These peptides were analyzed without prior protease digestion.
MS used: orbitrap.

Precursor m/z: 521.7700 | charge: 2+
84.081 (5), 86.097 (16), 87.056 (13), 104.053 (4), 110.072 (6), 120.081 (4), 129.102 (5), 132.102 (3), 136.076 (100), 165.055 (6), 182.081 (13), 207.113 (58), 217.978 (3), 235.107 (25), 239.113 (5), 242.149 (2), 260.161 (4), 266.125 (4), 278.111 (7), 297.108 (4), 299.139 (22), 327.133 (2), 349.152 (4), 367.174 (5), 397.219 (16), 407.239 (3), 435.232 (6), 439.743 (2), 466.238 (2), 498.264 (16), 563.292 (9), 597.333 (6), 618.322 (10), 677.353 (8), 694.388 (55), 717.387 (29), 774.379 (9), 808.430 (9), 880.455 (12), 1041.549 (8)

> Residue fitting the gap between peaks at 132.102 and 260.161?
Subtraction gives 128.059, which matches the residue mass of glutamine (Q) (128.059).

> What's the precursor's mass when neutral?
It is 1041.525 Da, since (m/z − 1.00728) × 2 gives that value.

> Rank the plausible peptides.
{"AYNPVTHQL": "secure"}

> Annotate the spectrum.
86.10 (L/I immonium); 87.06 (N immonium); 110.07 (H immonium); 132.10 (y1); 136.08 (Y immonium); 207.11 (a2); 235.11 (b2); 239.11 (internal TH); 242.15 (y2-H2O); 260.16 (y2); 266.13 (internal HQ); 278.11 (internal YN); 349.15 (b3); 367.17 (internal THQ); 397.22 (y3); 435.23 (internal PVTH); 466.24 (internal VTHQ); 498.26 (y4); 563.29 (internal PVTHQ); 597.33 (y5); 677.35 (y6-NH3); 694.39 (y6); 808.43 (y7)